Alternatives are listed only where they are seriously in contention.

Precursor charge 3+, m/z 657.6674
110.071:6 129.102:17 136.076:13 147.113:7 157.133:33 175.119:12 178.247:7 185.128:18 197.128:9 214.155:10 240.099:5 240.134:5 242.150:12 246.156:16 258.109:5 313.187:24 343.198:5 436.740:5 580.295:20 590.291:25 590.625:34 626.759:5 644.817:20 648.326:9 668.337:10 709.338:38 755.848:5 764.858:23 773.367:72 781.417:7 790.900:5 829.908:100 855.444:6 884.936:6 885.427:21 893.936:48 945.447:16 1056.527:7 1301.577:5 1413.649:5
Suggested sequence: ALQIQEEGTENRINEAR - 99%
PTMs: none; Molecular formula: C80H135N27O31; Share of listed intensity explained: 71%; Cleavages seen: 9 of 16; Residues the ladder does not order: A1-L2, G8-E10, N11-E15
Annotated peaks:
110.071 6 ?
129.102 17 ?
136.076 13 ?
147.113 7 ?
157.133 33 a(2)
175.119 12 y(1)
178.247 7 ?
185.128 18 b(2)
197.128 9 ?
214.155 10 internal LQ-CO
240.099 5 internal QE-H2O
240.134 5 ?
242.150 12 internal LQ
246.156 16 y(2)
258.109 5 internal QE
313.187 24 b(3)
343.198 5 ?
436.740 5 y(7)++
580.295 20 y(10)++
590.291 25 ?
590.625 34 ?
626.759 5 ?
644.817 20 y(11)++
648.326 9 ?
668.337 10 ?
709.338 38 y(12)++
755.848 5 ?
764.858 23 y(13)-NH3++
773.367 72 y(13)++
781.417 7 ?
790.900 5 ?
829.908 100 y(14)++
855.444 6 y(7)-NH3
884.936 6 y(15)-H2O++
885.427 21 y(15)-NH3++
893.936 48 y(15)++
945.447 16 ?
1056.527 7 ?
1301.577 5 ?
1413.649 5 ?

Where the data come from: The sample was obtained from Prevotella intermedia ATCC 25611 = DSM 20706. Conditions of this sample: strain: ATCC 25611. Proteolysis: trypsin. Analysis was carried out on Orbitrap Fusion Lumos.